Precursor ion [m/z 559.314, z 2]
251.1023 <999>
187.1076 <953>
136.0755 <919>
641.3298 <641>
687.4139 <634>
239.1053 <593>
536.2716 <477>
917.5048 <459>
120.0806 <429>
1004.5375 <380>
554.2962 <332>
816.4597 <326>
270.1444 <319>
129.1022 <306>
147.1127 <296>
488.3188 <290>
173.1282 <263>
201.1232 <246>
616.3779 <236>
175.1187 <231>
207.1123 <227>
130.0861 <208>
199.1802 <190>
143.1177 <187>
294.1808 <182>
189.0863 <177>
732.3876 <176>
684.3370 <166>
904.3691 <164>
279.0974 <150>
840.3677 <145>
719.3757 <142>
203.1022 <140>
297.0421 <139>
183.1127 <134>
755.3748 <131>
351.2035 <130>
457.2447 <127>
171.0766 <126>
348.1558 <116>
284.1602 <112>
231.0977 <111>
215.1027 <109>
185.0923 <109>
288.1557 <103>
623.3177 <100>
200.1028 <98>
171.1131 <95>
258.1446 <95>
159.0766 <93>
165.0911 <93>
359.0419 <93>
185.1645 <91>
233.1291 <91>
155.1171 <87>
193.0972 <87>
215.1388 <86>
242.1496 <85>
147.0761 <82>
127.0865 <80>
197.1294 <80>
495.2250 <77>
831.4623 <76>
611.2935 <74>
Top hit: LSTEAQSLLR - secure
Mods: none; Matched intensity: 23%; Bonds covered: 7 of 9; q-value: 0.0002; Protein match: Ribosomal protein S6 kinase alpha-1 (RPS6KA1, Q15418); Protein positions: 285-294; Taxon: Homo sapiens; Stretches of unproven order: S7-L9
What each peak is: 173.1282: a2+, 175.1187: y1+, 183.1127: b2-H2O+, 201.1232: b2+, 284.1602: b3-H2O+, 488.3188: y4+, 616.3779: y5+, 687.4139: y6+, 816.4597: y7+, 917.5048: y8+, 1004.5375: y9+

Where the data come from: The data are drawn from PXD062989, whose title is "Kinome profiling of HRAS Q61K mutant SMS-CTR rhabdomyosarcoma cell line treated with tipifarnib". This sample is of Homo sapiens origin. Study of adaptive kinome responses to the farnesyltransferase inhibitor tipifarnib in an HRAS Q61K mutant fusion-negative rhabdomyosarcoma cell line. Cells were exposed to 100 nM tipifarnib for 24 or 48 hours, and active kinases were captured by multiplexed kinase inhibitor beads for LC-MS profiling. enzyme=trypsin. Instrument = Q Exactive HF; fragmentation = HCD.